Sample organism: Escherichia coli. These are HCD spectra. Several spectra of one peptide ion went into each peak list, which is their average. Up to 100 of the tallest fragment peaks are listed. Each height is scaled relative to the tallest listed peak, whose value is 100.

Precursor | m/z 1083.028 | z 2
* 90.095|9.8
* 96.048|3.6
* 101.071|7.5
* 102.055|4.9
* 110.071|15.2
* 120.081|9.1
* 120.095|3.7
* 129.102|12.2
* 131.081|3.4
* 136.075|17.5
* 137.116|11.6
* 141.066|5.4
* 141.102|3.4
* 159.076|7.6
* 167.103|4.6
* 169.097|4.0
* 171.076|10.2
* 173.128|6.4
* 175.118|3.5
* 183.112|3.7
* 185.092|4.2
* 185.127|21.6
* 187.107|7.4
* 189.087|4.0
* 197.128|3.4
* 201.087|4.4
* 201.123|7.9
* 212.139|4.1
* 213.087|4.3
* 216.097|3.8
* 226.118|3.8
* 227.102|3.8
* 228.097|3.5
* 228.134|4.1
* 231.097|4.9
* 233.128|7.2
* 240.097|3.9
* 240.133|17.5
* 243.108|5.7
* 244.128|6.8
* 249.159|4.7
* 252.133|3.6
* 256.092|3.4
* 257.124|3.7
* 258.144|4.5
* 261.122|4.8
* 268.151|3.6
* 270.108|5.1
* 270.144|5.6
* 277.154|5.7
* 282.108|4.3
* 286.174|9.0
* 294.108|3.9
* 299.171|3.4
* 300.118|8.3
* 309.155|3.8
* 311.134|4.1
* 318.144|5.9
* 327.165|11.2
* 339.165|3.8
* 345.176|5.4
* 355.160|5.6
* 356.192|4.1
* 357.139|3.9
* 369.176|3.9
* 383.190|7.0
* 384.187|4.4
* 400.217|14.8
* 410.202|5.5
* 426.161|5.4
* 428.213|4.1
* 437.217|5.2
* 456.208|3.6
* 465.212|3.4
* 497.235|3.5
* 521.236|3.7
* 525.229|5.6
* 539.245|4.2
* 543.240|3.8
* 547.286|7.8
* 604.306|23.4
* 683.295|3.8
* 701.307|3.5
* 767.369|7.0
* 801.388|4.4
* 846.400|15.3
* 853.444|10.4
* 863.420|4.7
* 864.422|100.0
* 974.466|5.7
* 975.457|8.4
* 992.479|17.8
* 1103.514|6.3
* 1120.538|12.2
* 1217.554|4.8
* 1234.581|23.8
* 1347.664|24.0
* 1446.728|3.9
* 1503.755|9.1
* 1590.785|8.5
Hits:
  GTVSTESGVLNQQPYGFNTR(+10)	99%
Mods: a heavy SILAC label on R20 | Chemical formula: C86[13C]6H143N23[15N]4O33 | Protein: Peroxiredoxin OsmC (osmC, P0C0L2) | Residues: 20-39 | Stretches of unproven order: G1-T2, T5-E6
What each peak is: imm. Q at 101.071 | imm. E at 102.055 | imm. F at 120.081 | a2 at 131.081 | imm. Y at 136.075 | b2-H2O at 141.066 | b2 at 159.076 | VS-H2O internal at 169.097 | ST-H2O internal at 171.076 | TV-CO internal at 173.128 | TV-H2O internal at 183.112 | y1 at 185.127 | VS internal at 187.107 | ST internal at 189.087 | TV internal at 201.123 | TE-H2O internal at 213.087 | NT internal at 216.097 | QP internal at 226.118 | LN internal at 228.134 | TE internal at 231.097 | PY-CO internal at 233.128 | b3-H2O at 240.133 | NQ internal at 243.108 | SGV internal at 244.128 | QQ internal at 257.124 | b3 at 258.144 | PY internal at 261.122 | y2 at 286.174 | PYG internal at 318.144 | b4-H2O at 327.165 | b4 at 345.176 | LNQ internal at 356.192 | y3-NH3 at 383.190 | y3 at 400.217 | b5-H2O at 428.213 | PYGF internal at 465.212 | y4 at 547.286 | y5 at 604.306 | b8-H2O at 701.307 | y6 at 767.369 | y7 at 864.422 | y8-H2O at 974.466 | y8-NH3 at 975.457 | y8 at 992.479 | y9-NH3 at 1103.514 | y9 at 1120.538 | y10-NH3 at 1217.554 | y10 at 1234.581 | y11 at 1347.664 | y12 at 1446.728 | y13 at 1503.755 | y14 at 1590.785